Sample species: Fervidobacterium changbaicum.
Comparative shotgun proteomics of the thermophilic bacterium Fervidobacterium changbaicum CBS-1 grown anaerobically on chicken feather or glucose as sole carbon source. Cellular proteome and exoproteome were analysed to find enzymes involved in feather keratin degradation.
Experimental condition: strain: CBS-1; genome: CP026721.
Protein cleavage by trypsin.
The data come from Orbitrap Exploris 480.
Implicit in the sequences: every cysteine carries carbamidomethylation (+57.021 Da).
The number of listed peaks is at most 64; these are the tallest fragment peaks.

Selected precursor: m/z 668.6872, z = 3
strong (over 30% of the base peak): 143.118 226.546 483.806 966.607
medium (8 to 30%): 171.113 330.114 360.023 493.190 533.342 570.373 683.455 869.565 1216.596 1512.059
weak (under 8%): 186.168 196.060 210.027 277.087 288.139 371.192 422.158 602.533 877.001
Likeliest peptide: GIEM(ox)AYEEVPSVLGRPIK
Conf.: 90%
Elemental formula: C89H146N22O28S
Calculated monoisotopic mass: 2003.0398 Da
Explained intensity: 63%
Protein: Branched-chain amino acid ABC transporter substrate-binding protein (CBS1_07660, A0ABX5QSW6)
Observed mass: 2003.040 Da
Interpreted peaks: 143.12 a2; 171.11 b2; 277.09 internal EM(ox); 422.16 internal YEE; 483.81 y9^2+; 493.19 internal AYEE; 533.34 y10^2+; 570.37 y5; 683.46 y6; 869.57 y8; 966.61 y9